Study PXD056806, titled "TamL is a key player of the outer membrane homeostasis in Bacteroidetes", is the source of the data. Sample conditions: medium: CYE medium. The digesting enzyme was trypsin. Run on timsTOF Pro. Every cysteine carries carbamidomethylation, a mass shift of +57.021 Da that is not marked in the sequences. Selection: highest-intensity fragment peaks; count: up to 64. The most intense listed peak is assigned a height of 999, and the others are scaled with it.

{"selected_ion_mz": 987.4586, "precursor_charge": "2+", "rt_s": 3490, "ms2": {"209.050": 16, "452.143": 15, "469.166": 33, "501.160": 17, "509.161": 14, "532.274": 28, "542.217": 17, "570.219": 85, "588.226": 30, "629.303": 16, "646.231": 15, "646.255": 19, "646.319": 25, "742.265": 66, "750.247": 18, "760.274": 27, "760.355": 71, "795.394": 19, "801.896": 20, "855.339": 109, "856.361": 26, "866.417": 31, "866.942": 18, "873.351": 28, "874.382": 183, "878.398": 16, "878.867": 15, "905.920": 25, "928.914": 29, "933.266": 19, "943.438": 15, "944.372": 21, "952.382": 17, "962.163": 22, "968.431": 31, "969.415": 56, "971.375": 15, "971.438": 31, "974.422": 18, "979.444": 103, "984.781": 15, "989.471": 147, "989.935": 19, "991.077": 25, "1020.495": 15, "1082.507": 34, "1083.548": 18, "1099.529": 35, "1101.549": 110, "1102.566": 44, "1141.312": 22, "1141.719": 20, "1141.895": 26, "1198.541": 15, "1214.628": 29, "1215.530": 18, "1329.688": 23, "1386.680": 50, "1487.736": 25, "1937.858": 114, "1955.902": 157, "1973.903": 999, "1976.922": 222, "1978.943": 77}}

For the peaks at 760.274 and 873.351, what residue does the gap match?
It works out to 113.077, which fits leucine or isoleucine (L/I) (residue mass 113.084).

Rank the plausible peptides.
ENENTGDLILDNNDLER (confidence 99%)

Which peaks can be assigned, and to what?
532.274 → y4
646.319 → y5
760.355 → y6
1101.549 → y9
1214.628 → y10
1329.688 → y11
1386.680 → y12
1487.736 → y13
588.226 → b5
760.274 → b7
873.351 → b8
1099.529 → b10
971.438 → y8-NH3
1083.548 → y9-H2O
469.166 → b4-H2O
570.219 → b5-H2O
742.265 → b7-H2O
855.339 → b8-H2O
968.431 → b9-H2O
969.415 → b9-NH3
1082.507 → b10-NH3
1973.903 → p